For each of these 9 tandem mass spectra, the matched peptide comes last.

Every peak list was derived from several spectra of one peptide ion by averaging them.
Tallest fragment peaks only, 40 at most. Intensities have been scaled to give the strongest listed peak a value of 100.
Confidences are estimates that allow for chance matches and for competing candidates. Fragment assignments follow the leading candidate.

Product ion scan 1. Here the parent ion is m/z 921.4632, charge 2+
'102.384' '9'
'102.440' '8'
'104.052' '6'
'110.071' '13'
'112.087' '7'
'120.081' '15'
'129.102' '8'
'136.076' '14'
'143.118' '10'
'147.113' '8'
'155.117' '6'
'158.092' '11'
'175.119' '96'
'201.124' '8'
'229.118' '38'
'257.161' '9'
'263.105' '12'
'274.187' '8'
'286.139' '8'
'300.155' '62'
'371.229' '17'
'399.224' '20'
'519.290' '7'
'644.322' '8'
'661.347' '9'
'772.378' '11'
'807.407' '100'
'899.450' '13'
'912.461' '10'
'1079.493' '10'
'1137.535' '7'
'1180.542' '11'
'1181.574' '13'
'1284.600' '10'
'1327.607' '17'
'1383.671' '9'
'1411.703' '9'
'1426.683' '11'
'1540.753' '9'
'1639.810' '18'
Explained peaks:
- 807.41: y16++
- 175.12: y1+
- 300.16: b3+
- 229.12: b2+
- 399.22: b4+
- 371.23: a4+
- 1327.61: y13-NH3+
- 120.08: imm F
- 1181.57: b12+
- 1180.54: y12-NH3+
- 1426.68: y14-NH3+
- 158.09: y1-NH3+
- 912.46: precursor-H2O++
- 1079.49: y11-NH3+
- 661.35: y6+
- 257.16: y2-NH3+
- 286.14: internal DAV
- 644.32: y6-NH3+
- 201.12: a2+
- 274.19: y2+
- 112.09: imm R-NH3
- 104.05: imm M
ID: LDAVVFTGGIGENAAMVR plus a sodium ion in place of a proton (+21.982 Da), site not determined
Confidence: 90%

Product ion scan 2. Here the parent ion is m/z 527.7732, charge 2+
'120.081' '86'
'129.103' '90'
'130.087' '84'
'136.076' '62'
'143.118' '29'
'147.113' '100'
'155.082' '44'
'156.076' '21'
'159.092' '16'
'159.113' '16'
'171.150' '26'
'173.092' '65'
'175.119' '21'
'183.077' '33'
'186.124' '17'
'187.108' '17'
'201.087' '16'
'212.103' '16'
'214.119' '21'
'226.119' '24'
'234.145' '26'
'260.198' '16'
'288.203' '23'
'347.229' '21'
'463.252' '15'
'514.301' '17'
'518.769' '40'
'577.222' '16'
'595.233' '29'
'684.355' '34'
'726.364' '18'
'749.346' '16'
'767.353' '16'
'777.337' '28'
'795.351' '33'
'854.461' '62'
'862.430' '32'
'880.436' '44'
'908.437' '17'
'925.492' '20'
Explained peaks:
- 147.11: y1+
- 129.10: y1-H2O+
- 130.09: y1-NH3+
- 173.09: a2+
- 854.46: y8+
- 880.44: a9+
- 518.77: precursor-H2O++
- 684.36: y6+
- 795.35: b8+
- 183.08: b2-H2O+
- 595.23: b6+
- 777.34: b8-H2O+
- 347.23: y3+
- 925.49: y9+
- 908.44: b9+
- 767.35: a8+
- 577.22: b6-H2O+
- 201.09: b2+
- 260.20: y2+
- 463.25: y9++
ID: EAGLSDLSLK + a sodium ion in place of a proton (+21.982 Da) (site open)
Confidence: 99%

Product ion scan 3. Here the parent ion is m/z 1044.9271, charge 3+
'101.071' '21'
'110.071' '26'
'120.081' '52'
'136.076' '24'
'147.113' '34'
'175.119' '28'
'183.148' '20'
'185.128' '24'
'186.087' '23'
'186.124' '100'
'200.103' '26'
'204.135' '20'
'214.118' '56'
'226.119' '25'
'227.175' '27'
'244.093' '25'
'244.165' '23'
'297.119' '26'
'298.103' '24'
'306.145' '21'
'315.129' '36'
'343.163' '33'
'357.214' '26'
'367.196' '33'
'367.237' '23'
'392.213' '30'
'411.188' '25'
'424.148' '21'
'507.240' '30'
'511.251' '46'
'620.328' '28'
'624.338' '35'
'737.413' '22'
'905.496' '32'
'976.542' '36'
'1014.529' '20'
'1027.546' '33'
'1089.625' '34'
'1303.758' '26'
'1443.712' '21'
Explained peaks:
- 120.08: imm F
- 976.54: y10+
- 147.11: y1+
- 1089.63: y11+
- 343.16: internal NVE
- 905.50: y9+
- 392.21: y4+
- 507.24: y5+
- 620.33: y6+
- 1303.76: y13+
- 357.21: internal IATA
- 200.10: internal GAA
- 244.09: internal EGG
ID: (+238.23)-RFFGAARNVEEGGSLTIIATALIDTGSK
Confidence: 90%
Intensity explained: 34%; Bonds covered: 8 of 27

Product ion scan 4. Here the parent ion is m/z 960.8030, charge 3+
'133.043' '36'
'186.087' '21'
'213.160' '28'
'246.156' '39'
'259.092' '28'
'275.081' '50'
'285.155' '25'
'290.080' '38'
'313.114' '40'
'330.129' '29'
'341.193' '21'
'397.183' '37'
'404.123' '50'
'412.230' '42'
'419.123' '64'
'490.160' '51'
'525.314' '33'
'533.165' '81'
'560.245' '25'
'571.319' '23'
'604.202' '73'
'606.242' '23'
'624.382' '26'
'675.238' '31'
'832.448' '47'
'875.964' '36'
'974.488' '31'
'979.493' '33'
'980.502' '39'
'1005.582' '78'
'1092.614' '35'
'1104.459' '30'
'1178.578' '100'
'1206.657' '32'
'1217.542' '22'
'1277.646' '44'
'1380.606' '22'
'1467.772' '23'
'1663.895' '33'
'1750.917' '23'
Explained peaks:
- 1005.58: y10+
- 832.45: y16++
- 412.23: y4+
- 875.96: y17++
- 1092.61: y11+
- 525.31: y5+
- 1663.90: y16+
- 1206.66: y12+
- 330.13: internal EEA
- 624.38: y6+
- 285.16: internal GQV
- 1750.92: y17+
- 1467.77: y14+
- 341.19: y3+
ID: AC(+43.01)EEAAEGQVVSPVNFNSPGQVVIAGHK
Confidence: 90%
Intensity explained: 31%; Bonds covered: 10 of 27

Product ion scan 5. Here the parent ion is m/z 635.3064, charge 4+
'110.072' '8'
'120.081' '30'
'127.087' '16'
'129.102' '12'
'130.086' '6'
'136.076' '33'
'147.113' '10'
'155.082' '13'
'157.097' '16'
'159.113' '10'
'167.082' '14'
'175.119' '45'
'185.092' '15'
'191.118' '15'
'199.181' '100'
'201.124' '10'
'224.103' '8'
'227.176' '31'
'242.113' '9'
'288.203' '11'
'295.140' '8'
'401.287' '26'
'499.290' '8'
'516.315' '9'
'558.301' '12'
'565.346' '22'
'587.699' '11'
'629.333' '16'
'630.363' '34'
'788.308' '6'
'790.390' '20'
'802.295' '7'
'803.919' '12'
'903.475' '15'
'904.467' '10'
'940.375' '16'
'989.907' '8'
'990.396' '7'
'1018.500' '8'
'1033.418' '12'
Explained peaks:
- 199.18: a2+
- 175.12: y1+
- 630.36: y5+
- 136.08: imm Y
- 227.18: b2+
- 401.29: y3+
- 790.39: y6+
- 157.10: internal PS-CO
- 127.09: internal GP-CO
- 185.09: internal PS
- 903.48: y7+
- 167.08: internal PS-H2O
- 155.08: internal GP
- 288.20: y2+
- 904.47: y7+ iso1
- 242.11: internal GPS
- 516.32: y4+
- 499.29: y4-NH3+
- 224.10: internal GPS-H2O
- 1018.50: y8+
ID: LIAGPSVYICDEC(+57.02)VDLC(+57.02)NDIIR
Confidence: 90%
Intensity explained: 65%; Bonds covered: 9 of 21

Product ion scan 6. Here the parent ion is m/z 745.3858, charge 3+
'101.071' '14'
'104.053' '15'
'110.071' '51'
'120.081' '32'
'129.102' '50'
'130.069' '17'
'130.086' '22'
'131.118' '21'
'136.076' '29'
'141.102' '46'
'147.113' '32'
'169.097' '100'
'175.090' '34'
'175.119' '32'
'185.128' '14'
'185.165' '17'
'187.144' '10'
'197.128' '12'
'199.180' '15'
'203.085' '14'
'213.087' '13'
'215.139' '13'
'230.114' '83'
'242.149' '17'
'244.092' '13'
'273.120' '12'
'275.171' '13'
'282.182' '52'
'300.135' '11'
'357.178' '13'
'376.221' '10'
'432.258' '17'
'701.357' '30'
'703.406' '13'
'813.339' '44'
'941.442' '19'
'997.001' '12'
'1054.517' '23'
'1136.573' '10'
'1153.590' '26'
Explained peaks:
- 230.11: internal TGA
- 110.07: imm H
- 129.10: y1-H2O+
- 147.11: y1+
- 136.08: imm Y
- 130.09: y1-NH3+
- 242.15: b2+
- 101.07: imm Q
- 703.41: y7+
- 357.18: b3+
- 275.17: y3+
- 997.00: y19++
- 376.22: y4+
ID: LQDYAAQGAEVLHLVDLTGAK, carrying a sodium ion in place of a proton (+21.982 Da) at an undetermined site
Confidence: 90%

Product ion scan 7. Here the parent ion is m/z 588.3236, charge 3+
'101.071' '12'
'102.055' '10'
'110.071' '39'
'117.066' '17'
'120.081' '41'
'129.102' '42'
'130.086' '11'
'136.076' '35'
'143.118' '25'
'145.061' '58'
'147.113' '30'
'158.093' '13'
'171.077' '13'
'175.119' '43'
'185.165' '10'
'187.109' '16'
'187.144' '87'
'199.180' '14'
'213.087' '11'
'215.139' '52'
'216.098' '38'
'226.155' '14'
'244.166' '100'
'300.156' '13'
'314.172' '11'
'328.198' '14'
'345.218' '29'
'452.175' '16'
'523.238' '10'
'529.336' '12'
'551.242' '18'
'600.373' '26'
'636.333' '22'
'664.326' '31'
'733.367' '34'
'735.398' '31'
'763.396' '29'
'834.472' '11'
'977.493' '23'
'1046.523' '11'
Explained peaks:
- 244.17: y2+
- 145.06: b2+
- 129.10: y1-H2O+
- 216.10: b3+
- 147.11: y1+
- 345.22: y3+
- 600.37: y6+
- 977.49: b10+
- 117.07: a2+
- 226.16: y2-H2O+
- 529.34: y5+
- 1046.52: b11-H2O+
- 130.09: y1-NH3+
- 314.17: internal VDV
ID: SGAVDVIVVDSVAALTPK with a sodium ion in place of a proton (+21.982 Da); the site is not settled
Confidence: 90%

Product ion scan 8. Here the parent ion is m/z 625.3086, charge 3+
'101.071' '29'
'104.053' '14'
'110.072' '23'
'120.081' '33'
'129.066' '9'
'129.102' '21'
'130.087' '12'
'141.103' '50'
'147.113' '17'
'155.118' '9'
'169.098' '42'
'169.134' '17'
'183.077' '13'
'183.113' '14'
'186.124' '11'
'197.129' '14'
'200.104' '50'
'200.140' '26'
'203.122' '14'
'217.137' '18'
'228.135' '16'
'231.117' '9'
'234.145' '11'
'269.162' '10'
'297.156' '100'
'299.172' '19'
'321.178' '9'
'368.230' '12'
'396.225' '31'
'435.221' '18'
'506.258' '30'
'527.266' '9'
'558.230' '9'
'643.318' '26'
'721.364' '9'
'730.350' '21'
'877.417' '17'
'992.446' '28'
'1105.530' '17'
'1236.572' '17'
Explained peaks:
- 120.08: imm F
- 506.26: y5+
- 101.07: a2+
- 992.45: y9+
- 643.32: y6+
- 110.07: imm H
- 730.35: y7+
- 129.10: y1-H2O+
- 435.22: y4+
- 877.42: y8+
- 147.11: y1+
- 1236.57: y11+
- 1105.53: y10+
- 104.05: imm M
- 130.09: y1-NH3+
- 234.15: y2+
- 321.18: y3+
- 129.07: b2+
ID: AGLPAQ(+0.98)VMIDFSHANSSK
Confidence: 99%
Intensity explained: 41%; Bonds covered: 12 of 17

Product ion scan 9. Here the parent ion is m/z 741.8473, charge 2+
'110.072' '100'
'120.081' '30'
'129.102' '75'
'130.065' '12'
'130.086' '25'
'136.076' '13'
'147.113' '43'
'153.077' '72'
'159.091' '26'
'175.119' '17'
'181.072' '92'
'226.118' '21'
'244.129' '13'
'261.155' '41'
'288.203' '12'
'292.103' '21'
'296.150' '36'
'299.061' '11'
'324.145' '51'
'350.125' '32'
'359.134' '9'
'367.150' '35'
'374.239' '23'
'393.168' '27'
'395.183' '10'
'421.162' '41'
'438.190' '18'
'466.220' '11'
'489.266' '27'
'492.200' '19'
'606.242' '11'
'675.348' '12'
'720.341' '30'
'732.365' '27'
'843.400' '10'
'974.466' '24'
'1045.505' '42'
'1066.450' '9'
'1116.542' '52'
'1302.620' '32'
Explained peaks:
- 110.07: imm H
- 181.07: b1+
- 129.10: y1-H2O+
- 153.08: a1+
- 1116.54: y10+
- 147.11: y1+
- 1045.51: y9+
- 261.16: y2+
- 367.15: b2+
- 1302.62: y11+
- 732.37: y6+
- 489.27: y4+
- 159.09: imm W
- 130.09: y1-NH3+
- 974.47: y8+
- 374.24: y3+
- 438.19: b3+
- 244.13: y2-NH3+
- 675.35: y5+
- 606.24: b5-NH3+
- 843.40: y7-NH3+
- 359.13: internal GWD
ID: (+43.01)-HWAANQGWDLNK
Confidence: 99%
Intensity explained: 67%; Bonds covered: 10 of 11

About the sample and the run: Species of origin: Escherichia coli. Peptides were fragmented with HCD.